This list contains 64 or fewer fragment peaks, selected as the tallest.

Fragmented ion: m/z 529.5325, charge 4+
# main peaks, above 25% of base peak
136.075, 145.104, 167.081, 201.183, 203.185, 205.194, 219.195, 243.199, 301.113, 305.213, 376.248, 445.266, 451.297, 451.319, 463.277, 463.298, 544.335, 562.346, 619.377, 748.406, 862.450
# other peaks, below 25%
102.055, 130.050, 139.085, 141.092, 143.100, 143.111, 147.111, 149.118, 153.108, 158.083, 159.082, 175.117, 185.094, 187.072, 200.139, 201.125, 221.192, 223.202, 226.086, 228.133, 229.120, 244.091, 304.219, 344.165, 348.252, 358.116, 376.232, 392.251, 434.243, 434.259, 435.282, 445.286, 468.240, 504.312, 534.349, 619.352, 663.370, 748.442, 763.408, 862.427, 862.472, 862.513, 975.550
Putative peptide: [iTRAQ8plex]-ASVGENLVEMDSQK[iTRAQ8plex]
Certainty: 99%
Theoretical neutral mass: 2114.1139 Da
Precursor error: -6.1 ppm
Protein: Sialic acid binding Ig like lectin 1 (SIGLEC1, A0ABI7YHE5)
Position in protein: 1714-1727
Residues whose order the peaks leave open: V8-Q13
Interpreted peaks: 451.319 y1, 376.248 b1, 463.277 b2, 562.346 b3, 619.377 b4, 748.406 b5, 862.450 b6, 975.550 b7, 763.408 y4-H2O, 445.266 b2-H2O, 544.335 b3-H2O, 348.252 a1, 435.282 a2, 534.349 a3, 301.113 int. GEN, 102.055 imm(E), 305.213 tag ion

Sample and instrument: The sample was taken from Felis catus. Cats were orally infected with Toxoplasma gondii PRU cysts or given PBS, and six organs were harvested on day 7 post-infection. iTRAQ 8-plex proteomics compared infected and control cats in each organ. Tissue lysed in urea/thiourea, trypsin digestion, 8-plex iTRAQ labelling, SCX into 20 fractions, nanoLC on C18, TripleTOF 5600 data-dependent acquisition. Sample details: time: 7 days post-infection. The digest was prepared with trypsin. Instrument used: TripleTOF 5600.